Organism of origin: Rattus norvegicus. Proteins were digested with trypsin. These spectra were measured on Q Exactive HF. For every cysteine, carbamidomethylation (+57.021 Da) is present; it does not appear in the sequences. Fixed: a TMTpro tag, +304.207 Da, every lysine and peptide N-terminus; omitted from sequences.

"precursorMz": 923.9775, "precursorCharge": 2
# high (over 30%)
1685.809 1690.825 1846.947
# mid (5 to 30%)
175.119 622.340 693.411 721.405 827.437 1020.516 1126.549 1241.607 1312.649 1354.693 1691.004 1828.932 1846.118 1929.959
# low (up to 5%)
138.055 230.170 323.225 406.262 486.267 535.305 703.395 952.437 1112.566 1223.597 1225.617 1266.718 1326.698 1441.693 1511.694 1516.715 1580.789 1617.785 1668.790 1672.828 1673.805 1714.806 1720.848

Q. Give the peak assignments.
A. y1 (175.12), y4 (486.27), y7 (827.44), y10 (1126.55), y11 (1225.62), y12 (1312.65), y13 (1441.69), b1 (406.26), b2 (535.31), b3 (622.34), b4 (721.41), b7 (1020.52), b13 (1672.83), b4-H2O (703.40), a4 (693.41), p (1846.95)

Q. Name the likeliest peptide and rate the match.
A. TESVPSDINNPVDR [0.99]

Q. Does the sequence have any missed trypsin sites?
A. The peptide contains none.

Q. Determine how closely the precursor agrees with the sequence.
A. With a calculated m/z of 923.9769, the error comes to +0.6 ppm.

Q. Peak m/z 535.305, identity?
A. Peak m/z 535.305 -> b2: the first 2 residues (TE), charge 1+.